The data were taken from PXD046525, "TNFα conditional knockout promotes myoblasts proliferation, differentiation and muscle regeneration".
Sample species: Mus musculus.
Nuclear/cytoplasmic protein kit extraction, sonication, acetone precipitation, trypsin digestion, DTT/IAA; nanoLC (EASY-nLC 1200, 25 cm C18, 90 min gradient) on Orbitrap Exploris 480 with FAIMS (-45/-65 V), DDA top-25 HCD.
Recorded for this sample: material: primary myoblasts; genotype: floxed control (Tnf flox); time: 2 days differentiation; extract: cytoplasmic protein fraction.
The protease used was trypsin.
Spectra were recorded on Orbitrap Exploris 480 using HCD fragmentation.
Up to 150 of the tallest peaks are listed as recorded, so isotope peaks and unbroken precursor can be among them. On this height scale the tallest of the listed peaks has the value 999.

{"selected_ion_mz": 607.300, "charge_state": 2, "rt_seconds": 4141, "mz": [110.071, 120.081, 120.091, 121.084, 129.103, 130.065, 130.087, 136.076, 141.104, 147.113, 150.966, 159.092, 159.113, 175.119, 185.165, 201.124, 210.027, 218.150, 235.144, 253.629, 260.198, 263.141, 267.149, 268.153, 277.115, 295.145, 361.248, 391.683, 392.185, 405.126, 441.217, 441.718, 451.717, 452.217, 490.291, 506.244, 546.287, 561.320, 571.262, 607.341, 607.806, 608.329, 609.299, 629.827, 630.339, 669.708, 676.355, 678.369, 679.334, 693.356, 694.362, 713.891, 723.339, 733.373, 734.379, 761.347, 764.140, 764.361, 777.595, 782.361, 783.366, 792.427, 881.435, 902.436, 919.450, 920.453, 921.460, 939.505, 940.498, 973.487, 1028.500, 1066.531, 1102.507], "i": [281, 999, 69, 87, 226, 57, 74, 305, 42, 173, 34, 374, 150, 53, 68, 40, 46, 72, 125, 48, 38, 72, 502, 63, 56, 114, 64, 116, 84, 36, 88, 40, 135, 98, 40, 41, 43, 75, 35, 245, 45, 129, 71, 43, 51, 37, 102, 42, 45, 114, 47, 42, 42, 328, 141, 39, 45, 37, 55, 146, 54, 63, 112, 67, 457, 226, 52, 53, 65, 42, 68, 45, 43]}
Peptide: FFWGN(deam)AETLK [0.99]
Matched intensity: 54%
Source protein: Nardilysin (Nrdc, Q8BHG1)
Residues: 354-363
Observed mass: 1212.585 Da
Residues whose order the peaks leave open: none
Annotation:
m/z 147.113: y1
m/z 260.198: y2
m/z 361.248: y3
m/z 490.291: y4
m/z 561.320: y5
m/z 676.355: y6
m/z 733.373: y7
m/z 919.450: y8
m/z 1066.531: y9
m/z 295.145: b2
m/z 129.103: y1-H2O
m/z 130.087: y1-NH3
m/z 902.436: y8-NH3
m/z 451.717: y8-NH3 2+
m/z 267.149: a2
m/z 120.081: immonium F
m/z 159.092: immonium W
m/z 121.084: immonium F isotope
m/z 268.153: a2 isotope
m/z 452.217: y8-NH3 2+ isotope
m/z 734.379: y7 isotope
m/z 920.453: y8 isotope
m/z 921.460: y8 2nd isotope